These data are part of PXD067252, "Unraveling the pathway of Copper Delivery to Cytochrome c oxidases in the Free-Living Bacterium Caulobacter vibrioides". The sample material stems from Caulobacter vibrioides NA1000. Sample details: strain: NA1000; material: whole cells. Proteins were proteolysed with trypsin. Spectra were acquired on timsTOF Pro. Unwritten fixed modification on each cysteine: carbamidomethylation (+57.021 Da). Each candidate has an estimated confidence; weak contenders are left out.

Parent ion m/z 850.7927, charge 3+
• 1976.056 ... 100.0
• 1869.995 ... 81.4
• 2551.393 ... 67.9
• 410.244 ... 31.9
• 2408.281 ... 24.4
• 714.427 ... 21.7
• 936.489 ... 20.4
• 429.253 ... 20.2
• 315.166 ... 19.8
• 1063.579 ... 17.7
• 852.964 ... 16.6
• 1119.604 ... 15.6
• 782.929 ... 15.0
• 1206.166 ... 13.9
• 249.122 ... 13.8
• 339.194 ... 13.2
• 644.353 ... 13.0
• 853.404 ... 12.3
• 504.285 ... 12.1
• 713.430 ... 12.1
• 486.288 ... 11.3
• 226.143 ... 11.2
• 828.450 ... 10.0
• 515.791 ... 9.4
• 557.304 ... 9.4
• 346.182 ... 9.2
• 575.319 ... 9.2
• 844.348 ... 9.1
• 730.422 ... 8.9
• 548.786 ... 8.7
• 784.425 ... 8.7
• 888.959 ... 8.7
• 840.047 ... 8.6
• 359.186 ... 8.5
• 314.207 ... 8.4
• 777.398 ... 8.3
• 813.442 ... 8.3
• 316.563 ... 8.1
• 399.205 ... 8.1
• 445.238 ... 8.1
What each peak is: 315.17 b4, 410.24 b5-18, 486.29 y4, 557.30 b6-18, 575.32 b6, 713.43 y6, 828.45 y7, 852.96 b19-18(2+), 936.49 y19-17(2+), 1976.06 y20, 2408.28 y24
First choice: AAATLFSAAILAHGEVAGADARPIEK
Confidence: 0.60
Alternatives: something unlisted, probability 0.40